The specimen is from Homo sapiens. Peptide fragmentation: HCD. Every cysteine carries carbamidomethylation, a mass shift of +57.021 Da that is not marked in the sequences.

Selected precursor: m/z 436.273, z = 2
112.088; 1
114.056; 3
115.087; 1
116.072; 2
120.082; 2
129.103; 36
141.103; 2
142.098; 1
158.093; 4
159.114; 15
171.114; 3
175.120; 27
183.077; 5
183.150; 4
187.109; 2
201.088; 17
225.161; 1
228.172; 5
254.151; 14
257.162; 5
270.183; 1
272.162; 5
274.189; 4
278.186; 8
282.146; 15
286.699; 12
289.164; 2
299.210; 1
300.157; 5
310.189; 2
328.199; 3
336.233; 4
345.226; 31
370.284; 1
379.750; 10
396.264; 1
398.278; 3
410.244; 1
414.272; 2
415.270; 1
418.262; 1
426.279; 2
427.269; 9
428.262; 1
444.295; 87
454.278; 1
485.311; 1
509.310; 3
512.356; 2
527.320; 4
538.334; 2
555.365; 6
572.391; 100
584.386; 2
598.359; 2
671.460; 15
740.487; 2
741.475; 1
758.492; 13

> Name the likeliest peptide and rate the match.
1. [Acetyl]-ASVKVAVR 0.99

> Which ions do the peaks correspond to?
175.120 = y1 | 274.189 = y2 | 345.226 = y3 | 444.295 = y4 | 572.391 = y5 | 286.699 = y5++ | 671.460 = y6 | 336.233 = y6++ | 758.492 = y7 | 379.750 = y7++ | 114.056 = b1 | 201.088 = b2 | 300.157 = b3 | 527.320 = b5 | 598.359 = b6 | 158.093 = y1-NH3 | 257.162 = y2-NH3 | 328.199 = y3-NH3 | 555.365 = y5-NH3 | 278.186 = y5-NH3++ | 740.487 = y7-H2O | 183.077 = b2-H2O | 282.146 = b3-H2O | 410.244 = b4-H2O | 509.310 = b5-H2O | 272.162 = a3 | 427.269 = precursor-H2O++ | 159.114 = internal SV-CO | 171.114 = internal VA | 187.109 = internal SV | 228.172 = internal VK | 270.183 = internal VAV | 299.210 = internal KVA | 398.278 = internal VKVA | 414.272 = internal SVKV | 112.088 = R-NH3 immonium

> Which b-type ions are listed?
b1, b2, b3, b5 and b6.

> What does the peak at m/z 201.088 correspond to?
m/z 201.088: b2, the first 2 residues (AS), charge 1+.

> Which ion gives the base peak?
The peak at m/z 572.391 belongs to y5, i.e. the last 5 residues (KVAVR), charge 1+.